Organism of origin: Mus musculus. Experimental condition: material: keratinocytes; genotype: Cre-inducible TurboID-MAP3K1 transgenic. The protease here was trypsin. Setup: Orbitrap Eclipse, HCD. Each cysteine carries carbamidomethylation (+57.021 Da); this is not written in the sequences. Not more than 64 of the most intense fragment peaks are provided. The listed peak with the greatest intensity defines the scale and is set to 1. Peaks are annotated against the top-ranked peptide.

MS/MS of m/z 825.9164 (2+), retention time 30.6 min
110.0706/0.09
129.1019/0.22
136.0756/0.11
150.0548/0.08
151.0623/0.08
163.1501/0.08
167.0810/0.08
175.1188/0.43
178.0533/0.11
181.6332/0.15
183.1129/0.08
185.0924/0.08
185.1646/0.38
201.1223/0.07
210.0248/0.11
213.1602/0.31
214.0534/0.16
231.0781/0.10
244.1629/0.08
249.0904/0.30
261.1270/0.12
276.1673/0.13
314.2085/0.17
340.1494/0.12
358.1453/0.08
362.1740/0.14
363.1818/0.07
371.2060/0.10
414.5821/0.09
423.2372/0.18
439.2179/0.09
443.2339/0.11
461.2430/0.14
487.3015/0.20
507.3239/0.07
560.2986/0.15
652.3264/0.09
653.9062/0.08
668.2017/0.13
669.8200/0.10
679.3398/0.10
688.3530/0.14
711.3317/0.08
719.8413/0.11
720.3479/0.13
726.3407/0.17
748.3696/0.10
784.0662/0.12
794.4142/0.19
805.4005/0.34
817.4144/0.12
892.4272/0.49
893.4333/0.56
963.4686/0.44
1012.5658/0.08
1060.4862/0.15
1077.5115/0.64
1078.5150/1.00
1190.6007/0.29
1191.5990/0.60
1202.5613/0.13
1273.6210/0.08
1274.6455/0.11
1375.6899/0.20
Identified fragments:
y10 1077.5115
y8 892.4272
y9 963.4686
y1 175.1188
a2 185.1646
y7 805.4005
b2 213.1602
internal TM(ox) 249.0904
y11 1190.6007
b13 1375.6899
y3 423.2372
b3 314.2085
y4 560.2986
y10-NH3 1060.4862
internal TM(ox)L 362.1740
b4 461.2430
y2 276.1673
y13(2+) 13C 720.3479
internal M(ox)L 261.1270
p-NH3(2+) 817.4144
b4-H2O 443.2339
y13(2+) 719.8413
y6 748.3696
b13-H2O(2+) 679.3398
immonium H 110.0706
internal VT-H2O 183.1129
y13-NH3(2+) 711.3317
internal VT 201.1223
Leading candidate: LVTM(ox)LNASGSTHFTR
Estimated probability: 99%
Mods: oxidation on M4 | Chemical formula: C70H115N21O23S | Calculated monoisotopic mass: 1649.8195 Da | Precursor mass error: -0.8 ppm | Bond coverage: 12 of 14 | Protein match: Mitogen-activated protein kinase kinase kinase 1 (Map3k1, P53349) | Stretches of unproven order: L1-V2, S10-T11